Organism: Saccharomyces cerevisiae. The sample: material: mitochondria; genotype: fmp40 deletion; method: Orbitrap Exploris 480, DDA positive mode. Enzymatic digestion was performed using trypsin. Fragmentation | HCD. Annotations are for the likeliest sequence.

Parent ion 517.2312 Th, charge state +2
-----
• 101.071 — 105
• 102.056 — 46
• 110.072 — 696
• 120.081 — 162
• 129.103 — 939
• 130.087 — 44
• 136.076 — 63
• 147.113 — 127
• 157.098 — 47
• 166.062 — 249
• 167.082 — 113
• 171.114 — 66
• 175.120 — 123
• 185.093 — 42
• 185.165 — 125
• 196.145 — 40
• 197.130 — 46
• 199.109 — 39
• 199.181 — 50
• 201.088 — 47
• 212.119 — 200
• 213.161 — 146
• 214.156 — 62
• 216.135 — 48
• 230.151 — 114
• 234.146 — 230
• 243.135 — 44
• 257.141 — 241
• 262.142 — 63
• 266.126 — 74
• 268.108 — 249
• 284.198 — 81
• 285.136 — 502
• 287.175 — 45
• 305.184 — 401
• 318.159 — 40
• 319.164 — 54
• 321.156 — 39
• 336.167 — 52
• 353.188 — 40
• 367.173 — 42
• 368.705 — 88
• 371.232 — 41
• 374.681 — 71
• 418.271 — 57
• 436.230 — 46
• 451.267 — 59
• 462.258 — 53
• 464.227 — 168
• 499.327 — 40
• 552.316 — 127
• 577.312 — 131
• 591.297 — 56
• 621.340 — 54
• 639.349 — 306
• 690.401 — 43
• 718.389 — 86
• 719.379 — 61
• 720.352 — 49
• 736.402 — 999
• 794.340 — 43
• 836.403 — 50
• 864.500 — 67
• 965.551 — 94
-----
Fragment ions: 147.11 [y1], 262.14 [y2], 462.26 [y4], 591.30 [y5], 720.35 [y6], 129.10 [y1-18], 130.09 [y1-17], 101.07 [immonium Q], 102.06 [immonium E]
Leading candidate: [Gln->pyro-Glu]-QMAEETVDK
Confidence: 0.90
Mods: cyclisation to pyroglutamate on the N-terminus | Formula: C42H68N10O18S | Share of listed intensity explained: 17% | Cleavages seen: 5 of 8 | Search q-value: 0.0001 | From protein: Glycerol-3-phosphate dehydrogenase, mitochondrial (GUT2, P32191) | Position in protein: 467-475 | Species: Saccharomyces cerevisiae
Further peaks fit a co-eluting peptide: FHPTHQIIETKPSTLYR (4+), giving 175.12 [y1], 285.14 [b2], 451.27 [y3], 552.32 [y4], 639.35 [y5], 736.40 [y6], 864.50 [y7], 965.55 [y8]